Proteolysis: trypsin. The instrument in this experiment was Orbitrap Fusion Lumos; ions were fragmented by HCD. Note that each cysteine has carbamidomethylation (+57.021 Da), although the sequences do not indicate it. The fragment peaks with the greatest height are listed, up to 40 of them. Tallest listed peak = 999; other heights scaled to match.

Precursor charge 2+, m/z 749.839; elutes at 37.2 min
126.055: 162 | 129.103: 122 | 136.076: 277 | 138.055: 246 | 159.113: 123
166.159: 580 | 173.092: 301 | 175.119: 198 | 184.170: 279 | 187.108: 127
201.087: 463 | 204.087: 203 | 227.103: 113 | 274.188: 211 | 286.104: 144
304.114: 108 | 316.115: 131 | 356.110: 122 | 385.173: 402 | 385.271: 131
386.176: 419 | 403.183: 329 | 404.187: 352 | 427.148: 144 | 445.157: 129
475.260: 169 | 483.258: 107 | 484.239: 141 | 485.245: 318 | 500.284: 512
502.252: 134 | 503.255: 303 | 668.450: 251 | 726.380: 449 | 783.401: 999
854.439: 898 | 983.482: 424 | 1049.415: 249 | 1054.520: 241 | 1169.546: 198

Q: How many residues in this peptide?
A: It contains 14 residues.

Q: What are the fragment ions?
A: 175.119: y1 +R, 274.188: y2 +V, 500.284: y4 +PE, 726.380: y6 +PE, 783.401: y7 +G, 854.439: y8 +A, 983.482: y9 +E, 1054.520: y10 +A, 1169.546: y11 +D, 201.087: b2 +AE, 445.157: b4 +ED, 483.258: y4-NH3, 427.148: b4-H2O, 173.092: a2, 227.103: internal PE, 316.115: internal EDA

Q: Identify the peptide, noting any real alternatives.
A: AEEDAEAGPEPEVR
Confidence in the match: confident, 99%
Lower-ranked matches: n/a

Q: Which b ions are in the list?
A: b2 and b4.